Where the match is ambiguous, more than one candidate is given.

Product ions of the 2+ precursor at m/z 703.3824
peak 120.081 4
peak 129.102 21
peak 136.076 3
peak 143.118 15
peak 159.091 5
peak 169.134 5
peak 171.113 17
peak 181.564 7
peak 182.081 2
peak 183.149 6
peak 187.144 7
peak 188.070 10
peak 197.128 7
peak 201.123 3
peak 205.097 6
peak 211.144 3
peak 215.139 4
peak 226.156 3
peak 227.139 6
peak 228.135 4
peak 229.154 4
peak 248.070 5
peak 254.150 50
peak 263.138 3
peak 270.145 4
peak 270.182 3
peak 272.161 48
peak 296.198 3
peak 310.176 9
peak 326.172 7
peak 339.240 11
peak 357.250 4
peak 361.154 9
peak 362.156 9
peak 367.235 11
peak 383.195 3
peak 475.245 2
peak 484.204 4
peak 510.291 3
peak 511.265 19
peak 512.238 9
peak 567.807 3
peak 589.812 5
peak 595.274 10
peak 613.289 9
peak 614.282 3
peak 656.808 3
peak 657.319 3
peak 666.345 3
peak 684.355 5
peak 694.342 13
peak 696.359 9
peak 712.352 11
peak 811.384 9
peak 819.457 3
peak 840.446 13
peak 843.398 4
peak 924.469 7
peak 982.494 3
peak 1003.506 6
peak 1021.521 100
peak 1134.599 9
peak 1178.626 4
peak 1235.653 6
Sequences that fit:
* GLTLPLDGETVKY (prob. 99%)
Elemental formula: C64H104N14O21
Intensity explained: 62%
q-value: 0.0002
Taxon: Homo sapiens
Residues whose order the peaks leave open: G1-L2, G8-E9, T10-V11
Assignments: 136.076 is Y immonium, 143.118 is a2+, 171.113 is b2+, 182.081 is y1+, 183.149 is internal LP-CO, 187.144 is internal LT-CO, 197.128 is internal LT-H2O, 201.123 is internal TV, 211.144 is internal LP, 215.139 is internal LT, 254.150 is b3-H2O+, 272.161 is b3+, 310.176 is y2+, 326.172 is internal PLD, 367.235 is b4-H2O+, 383.195 is internal PLDG, 510.291 is y4+, 511.265 is y9++, 512.238 is internal PLDGE, 567.807 is y10++, 696.359 is y6+, 811.384 is y7+, 924.469 is y8+, 1003.506 is y9-H2O+, 1021.521 is y9+, 1134.599 is y10+, 1235.653 is y11+

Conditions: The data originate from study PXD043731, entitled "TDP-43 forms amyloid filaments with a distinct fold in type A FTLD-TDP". The sample comes from Homo sapiens. The protease used was chymotrypsin. Instrument: Orbitrap Eclipse (fragmentation by HCD).